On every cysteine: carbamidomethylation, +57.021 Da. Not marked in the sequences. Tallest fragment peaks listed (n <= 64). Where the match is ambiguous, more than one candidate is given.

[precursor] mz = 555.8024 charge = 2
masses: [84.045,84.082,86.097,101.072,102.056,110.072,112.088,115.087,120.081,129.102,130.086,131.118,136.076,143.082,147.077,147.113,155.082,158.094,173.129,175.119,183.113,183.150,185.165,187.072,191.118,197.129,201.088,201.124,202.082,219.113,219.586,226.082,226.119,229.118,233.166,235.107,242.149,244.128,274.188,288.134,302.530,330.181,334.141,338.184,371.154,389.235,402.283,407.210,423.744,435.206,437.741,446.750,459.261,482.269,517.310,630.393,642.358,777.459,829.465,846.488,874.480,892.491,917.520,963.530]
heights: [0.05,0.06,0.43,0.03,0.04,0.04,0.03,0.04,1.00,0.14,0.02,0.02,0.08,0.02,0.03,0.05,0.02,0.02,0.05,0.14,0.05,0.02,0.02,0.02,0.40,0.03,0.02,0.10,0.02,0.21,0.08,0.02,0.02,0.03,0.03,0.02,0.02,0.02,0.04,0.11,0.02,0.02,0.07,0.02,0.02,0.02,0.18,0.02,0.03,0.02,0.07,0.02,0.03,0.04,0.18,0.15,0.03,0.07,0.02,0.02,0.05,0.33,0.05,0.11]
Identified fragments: {"y1": 175.119, "y2": 274.188, "y3": 402.283, "y4": 517.310, "y5": 630.393, "y6": 777.459, "y6^2+": 389.235, "y7": 892.491, "y7^2+": 446.750, "y8": 963.530, "y8^2+": 482.269, "b2": 219.113, "b3": 334.141, "y1-NH3": 158.094, "y7-H2O": 874.480, "y7-H2O^2+": 437.741, "a2": 191.118, "int. AS[Formyl]": 187.072, "int. ID-CO": 201.124, "int. ID": 229.118, "int. DK": 244.128, "immonium K-NH3": 84.082, "immonium L/I": 86.097, "immonium R-NH3": 112.088, "immonium F": 120.081}
Interpretation: FAS[Formyl]FIDKVR [very likely]
Monoisotopic mass: 1109.5869 Da | Mass error: +3.0 ppm | Intensity explained: 73% | Bonds covered: 8 of 8 | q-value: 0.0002 | Order not fixed by the main ion series: none

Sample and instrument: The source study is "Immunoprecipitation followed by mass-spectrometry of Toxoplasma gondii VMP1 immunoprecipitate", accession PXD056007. Sample source (organism): Toxoplasma gondii RH. Sample details: strain: RH TIR1; material: tachyzoites grown in human foreskin fibroblasts; genotype: parental (RHTIR1); treatment: no auxin (IAA); time: 48 h post-infection; extract: anti-HA immunoprecipitate. Protease for the digest: trypsin. MS2 spectra: HCD, acquired on Q Exactive HF.